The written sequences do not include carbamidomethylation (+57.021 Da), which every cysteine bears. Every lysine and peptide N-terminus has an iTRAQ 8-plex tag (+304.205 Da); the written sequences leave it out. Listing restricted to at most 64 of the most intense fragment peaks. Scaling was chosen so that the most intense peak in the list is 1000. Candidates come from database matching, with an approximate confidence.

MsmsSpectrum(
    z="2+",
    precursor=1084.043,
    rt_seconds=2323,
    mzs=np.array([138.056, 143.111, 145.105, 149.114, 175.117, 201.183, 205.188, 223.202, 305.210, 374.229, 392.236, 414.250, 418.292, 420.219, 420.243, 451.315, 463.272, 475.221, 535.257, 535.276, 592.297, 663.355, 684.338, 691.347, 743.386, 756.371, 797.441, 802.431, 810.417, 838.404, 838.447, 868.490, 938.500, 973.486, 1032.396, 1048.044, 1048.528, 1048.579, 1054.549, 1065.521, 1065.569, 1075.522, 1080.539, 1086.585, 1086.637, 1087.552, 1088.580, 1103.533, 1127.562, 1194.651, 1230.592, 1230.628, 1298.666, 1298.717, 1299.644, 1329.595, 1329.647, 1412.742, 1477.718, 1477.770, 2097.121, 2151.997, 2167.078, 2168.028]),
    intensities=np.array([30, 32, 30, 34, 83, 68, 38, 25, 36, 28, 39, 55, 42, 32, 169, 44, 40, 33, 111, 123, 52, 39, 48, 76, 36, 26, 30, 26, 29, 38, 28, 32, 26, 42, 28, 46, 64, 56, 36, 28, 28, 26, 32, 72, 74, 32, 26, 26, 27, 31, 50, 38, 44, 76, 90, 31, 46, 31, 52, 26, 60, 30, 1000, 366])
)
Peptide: DDGVFVQEVMQNSPAAR - near certain, 99%
PTMs: only the fixed ones
Theoretical neutral mass: 2166.0682 Da
Taxon: Felis catus
Order not fixed by the main ion series: V9-M10, Q11-S13, P14-A16
Ion assignments: 175.12 = y1; 414.25 = y4; 743.39 = y7; 973.49 = y9; 1230.59 = y11; 1329.65 = y12; 420.24 = b1; 535.28 = b2; 592.30 = b3; 691.35 = b4; 838.45 = b5; 1065.57 = b7; 1048.53 = b7-NH3; 1075.52 = prec-NH3^2+

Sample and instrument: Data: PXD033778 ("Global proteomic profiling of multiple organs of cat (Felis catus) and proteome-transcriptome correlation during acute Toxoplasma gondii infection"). The sample analysed here came from Felis catus. Conditions of this sample: time: 7 days post-infection. The peptides result from digestion with trypsin. Instrument: TripleTOF 5600.